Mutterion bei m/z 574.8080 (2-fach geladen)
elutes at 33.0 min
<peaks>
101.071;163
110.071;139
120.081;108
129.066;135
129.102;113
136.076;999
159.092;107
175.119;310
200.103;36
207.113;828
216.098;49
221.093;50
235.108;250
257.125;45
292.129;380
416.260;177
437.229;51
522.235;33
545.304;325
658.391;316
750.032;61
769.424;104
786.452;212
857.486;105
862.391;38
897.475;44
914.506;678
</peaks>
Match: AYGAQIEQLR
Reliability: 0.99
PTMs: none
Molecular formula: C50H81N15O16
Mass error: +2.5 ppm
Intensity explained: 88%
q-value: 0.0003
Observed mass: 1147.601 Da
Stretches of unproven order: A1-Y2, Q8-L9
Interpreted peaks:
101.071: immonium Q
129.066: internal GA
136.076: immonium Y
175.119: y1
200.103: internal AQ
207.113: a2
221.093: internal YG
235.108: b2
257.125: internal GAQ
292.129: b3
416.260: y3
545.304: y4
658.391: y5
769.424: y6-NH3
786.452: y6
857.486: y7
897.475: y8-NH3
914.506: y8

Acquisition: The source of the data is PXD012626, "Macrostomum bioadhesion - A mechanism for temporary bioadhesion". Organism of origin: Macrostomum lignano. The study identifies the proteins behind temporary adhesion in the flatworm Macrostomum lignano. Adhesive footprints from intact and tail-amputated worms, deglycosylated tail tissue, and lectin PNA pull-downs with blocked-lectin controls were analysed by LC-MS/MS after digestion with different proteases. Sample conditions: strain: DV1; material: tail tissue; extract: deglycosylated. For digestion, trypsin was used. Spectra from Q Exactive, fragmentation method HCD.